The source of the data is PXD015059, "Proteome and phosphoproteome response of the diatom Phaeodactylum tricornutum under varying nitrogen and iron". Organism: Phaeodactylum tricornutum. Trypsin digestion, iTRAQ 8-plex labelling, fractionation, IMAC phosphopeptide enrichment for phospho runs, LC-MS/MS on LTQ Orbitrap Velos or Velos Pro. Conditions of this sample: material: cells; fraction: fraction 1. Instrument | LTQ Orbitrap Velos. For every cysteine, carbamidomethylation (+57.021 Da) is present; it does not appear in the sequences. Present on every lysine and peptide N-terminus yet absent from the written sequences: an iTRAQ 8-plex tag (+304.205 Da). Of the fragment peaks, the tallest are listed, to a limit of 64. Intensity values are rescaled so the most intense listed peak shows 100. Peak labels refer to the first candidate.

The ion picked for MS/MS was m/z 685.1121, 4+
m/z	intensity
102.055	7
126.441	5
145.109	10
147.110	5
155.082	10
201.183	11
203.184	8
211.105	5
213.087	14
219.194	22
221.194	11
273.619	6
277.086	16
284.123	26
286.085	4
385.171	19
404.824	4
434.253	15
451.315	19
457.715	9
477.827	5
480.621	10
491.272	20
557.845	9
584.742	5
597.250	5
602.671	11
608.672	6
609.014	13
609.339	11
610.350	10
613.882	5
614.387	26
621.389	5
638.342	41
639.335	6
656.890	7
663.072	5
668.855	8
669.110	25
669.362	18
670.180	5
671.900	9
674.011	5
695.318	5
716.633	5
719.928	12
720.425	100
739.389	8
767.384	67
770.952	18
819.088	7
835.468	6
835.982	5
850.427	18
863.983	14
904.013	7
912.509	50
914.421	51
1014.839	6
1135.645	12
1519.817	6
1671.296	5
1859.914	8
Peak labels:
  451.315 y1 +K
  477.827 y3++ +AK
  557.845 y4++ +C
  614.387 y5++ +L
  671.900 y6++ +D
  720.425 y7++ +P
  480.621 y7+++
  770.952 y8++ +T
  835.468 y9++ +E
  863.983 y10++ +G
  912.509 y11++ +P
  608.672 y11+++
  434.253 b1 +E
  491.272 b2 +G
  638.342 b3 +F
  767.384 b4 +E
  914.421 b5 +M[+15.9949]
  850.427 b5-CH4SO
  610.350 a3
  739.389 a4
  669.110 p-CH4SO++++
  155.082 internal PG
  213.087 internal PD
  277.086 internal EM[+15.9949]
  284.123 internal PGE
  385.171 internal PGET
  597.250 internal PGETPD
  102.055 immonium E
  609.014 y11+++ M+1
  609.339 y11+++ M+2
  639.335 b3 M+1
  669.362 p-CH4SO++++ M+1
  835.982 y9++ M+1
Best hit: EGFEM[+15.9949]PGETPDLCAKK [near certain]
Modified residues: oxidation on M5 | Chemical formula: C98[13C]21H193N28[15N]3O37S2 | Mass error: -1.4 ppm | Matched intensity: 75% | Bond coverage: 14 of 15